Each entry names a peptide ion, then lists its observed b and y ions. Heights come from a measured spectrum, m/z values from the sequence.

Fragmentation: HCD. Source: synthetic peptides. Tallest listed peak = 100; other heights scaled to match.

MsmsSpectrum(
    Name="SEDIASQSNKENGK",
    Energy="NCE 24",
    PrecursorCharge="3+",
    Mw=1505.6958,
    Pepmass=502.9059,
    peaks=[(645.818, 100, "y12++"), (531.762, 36, "y10++"), (217.082, 21, "b2"), (588.304, 17, "y11++"), (332.109, 13, "b3"), (496.244, 10, "y9++"), (710.339, 7, "y13++"), (452.728, 2, "y8++"), (147.113, 2, "y1"), (776.390, 2, "y7"), (1062.517, 2, "y10"), (318.177, 2, "y3"), (991.480, 2, "y9"), (445.193, 2, "b4"), (680.802, 1, "b13++"), (204.134, 1, "y2"), (689.358, 1, "y6"), (904.448, 1, "y8")]
)

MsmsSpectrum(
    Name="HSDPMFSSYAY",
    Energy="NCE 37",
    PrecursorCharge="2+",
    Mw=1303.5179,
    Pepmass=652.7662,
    peaks=[(182.081, 100, "y1"), (568.218, 87, "b5"), (340.125, 54, "b3"), (715.287, 28, "b6"), (253.118, 25, "y2"), (437.178, 20, "b4"), (889.351, 19, "b8"), (225.098, 18, "b2")]
)

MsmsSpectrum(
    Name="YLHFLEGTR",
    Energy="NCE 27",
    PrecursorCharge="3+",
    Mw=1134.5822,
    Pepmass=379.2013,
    peaks=[(333.188, 100, "y3"), (462.231, 76, "y4"), (722.383, 54, "y6"), (414.214, 53, "b3"), (430.225, 51, "y7++"), (575.315, 27, "y5"), (430.719, 24, "b7++"), (486.767, 24, "y8++"), (561.282, 20, "b4"), (175.119, 19, "y1"), (276.167, 9, "y2"), (674.366, 9, "b5"), (167.098, 2, "y3++"), (281.145, 2, "b4++"), (402.208, 1, "b6++"), (859.442, 1, "y7"), (277.155, 1, "b2"), (860.430, 1, "b7"), (138.587, 1, "y2++"), (207.610, 1, "b3++"), (803.409, 1, "b6"), (288.161, 1, "y5++")]
)

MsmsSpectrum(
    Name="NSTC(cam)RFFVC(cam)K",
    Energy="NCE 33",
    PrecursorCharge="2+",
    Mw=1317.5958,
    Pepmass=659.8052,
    peaks=[(307.143, 100, "y2"), (1012.467, 88, "b8"), (913.398, 47, "b7"), (147.113, 38, "y1"), (602.784, 21, "y9++"), (1117.528, 15, "y8"), (1016.480, 15, "y7"), (766.330, 14, "b6"), (559.268, 12, "y8++"), (406.212, 12, "y3"), (619.262, 11, "b5"), (553.280, 10, "y4"), (1172.498, 10, "b9"), (202.082, 9, "b2")]
)

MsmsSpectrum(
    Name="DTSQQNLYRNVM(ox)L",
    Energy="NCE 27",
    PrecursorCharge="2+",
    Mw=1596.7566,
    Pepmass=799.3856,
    peaks=[(279.137, 100, "y2"), (811.413, 64, "y6"), (648.350, 45, "y5"), (1038.540, 45, "y8"), (1319.634, 37, "b11"), (1166.599, 32, "y9"), (660.321, 30, "b11++"), (924.497, 27, "y7"), (610.786, 26, "b10++"), (217.082, 23, "b2"), (787.358, 20, "b7"), (1106.522, 15, "b9"), (432.173, 13, "b4"), (1220.565, 13, "b10"), (560.231, 13, "b5"), (733.838, 12, "b12++"), (378.206, 11, "y3"), (553.765, 7, "b9++"), (674.274, 6, "b6"), (492.249, 5, "y4"), (691.348, 5, "y11++"), (647.832, 4, "y10++"), (1294.657, 4, "y10"), (950.421, 3, "b8"), (1381.689, 3, "y11"), (132.102, 2, "y1")]
)

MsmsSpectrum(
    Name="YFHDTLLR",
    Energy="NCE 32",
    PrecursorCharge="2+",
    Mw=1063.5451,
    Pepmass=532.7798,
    peaks=[(377.714, 100, "y6++"), (617.362, 51, "y5"), (754.421, 40, "y6"), (502.335, 25, "y4"), (451.248, 21, "y7++"), (175.119, 12, "y1"), (448.198, 8, "b3"), (901.489, 4, "y7"), (401.287, 3, "y3"), (311.139, 2, "b2"), (288.203, 2, "y2"), (563.225, 2, "b4"), (777.357, 1, "b6"), (664.273, 1, "b5")]
)

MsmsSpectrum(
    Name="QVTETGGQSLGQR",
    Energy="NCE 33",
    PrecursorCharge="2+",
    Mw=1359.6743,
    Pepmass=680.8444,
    peaks=[(1133.555, 100, "y11"), (802.417, 74, "y8"), (903.464, 61, "y9"), (1032.507, 34, "y10"), (228.134, 28, "b2"), (360.199, 26, "y3"), (745.395, 25, "y7"), (560.315, 21, "y5"), (175.119, 10, "y1"), (473.283, 8, "y4"), (329.182, 8, "b3"), (1232.623, 3, "y12"), (303.178, 3, "y2"), (452.236, 3, "y9++")]
)